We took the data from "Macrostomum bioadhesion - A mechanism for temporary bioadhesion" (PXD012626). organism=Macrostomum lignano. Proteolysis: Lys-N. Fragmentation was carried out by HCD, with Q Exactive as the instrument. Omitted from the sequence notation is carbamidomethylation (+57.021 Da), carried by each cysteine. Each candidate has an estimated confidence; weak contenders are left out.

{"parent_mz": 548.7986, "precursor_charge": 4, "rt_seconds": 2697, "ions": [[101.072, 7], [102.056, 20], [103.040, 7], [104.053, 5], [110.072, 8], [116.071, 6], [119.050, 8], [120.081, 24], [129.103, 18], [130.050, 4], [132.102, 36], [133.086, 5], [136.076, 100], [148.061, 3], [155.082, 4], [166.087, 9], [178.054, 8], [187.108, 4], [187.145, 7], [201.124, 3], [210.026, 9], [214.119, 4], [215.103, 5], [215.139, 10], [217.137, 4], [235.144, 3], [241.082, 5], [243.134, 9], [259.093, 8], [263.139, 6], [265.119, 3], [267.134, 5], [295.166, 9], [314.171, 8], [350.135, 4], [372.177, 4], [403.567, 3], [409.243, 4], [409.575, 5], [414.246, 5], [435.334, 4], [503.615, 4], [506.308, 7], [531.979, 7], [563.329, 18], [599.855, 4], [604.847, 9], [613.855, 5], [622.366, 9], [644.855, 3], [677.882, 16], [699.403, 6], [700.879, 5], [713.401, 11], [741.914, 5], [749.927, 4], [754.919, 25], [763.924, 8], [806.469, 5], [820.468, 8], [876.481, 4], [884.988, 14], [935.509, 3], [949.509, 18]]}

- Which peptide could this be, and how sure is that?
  {"KGRLRTDLANTQATLEEYL": 0.99}

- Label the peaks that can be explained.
  y1: 132.102
y2: 295.166
b7++: 414.246
b9++: 506.308
b10++: 563.329
b11++: 613.855
b11+++: 409.575
b12++: 677.882
b13++: 713.401
b14++: 763.924
b15++: 820.468
b16++: 884.988
b17++: 949.509
b11-H2O++: 604.847
b14-H2O++: 754.919
b16-NH3++: 876.481
int. TL-CO: 187.145
int. TL: 215.139
int. EE-H2O: 241.082
int. LE: 243.134
int. EE: 259.093
int. LEE: 372.177
imm. Q: 101.072
imm. E: 102.056
imm. Y: 136.076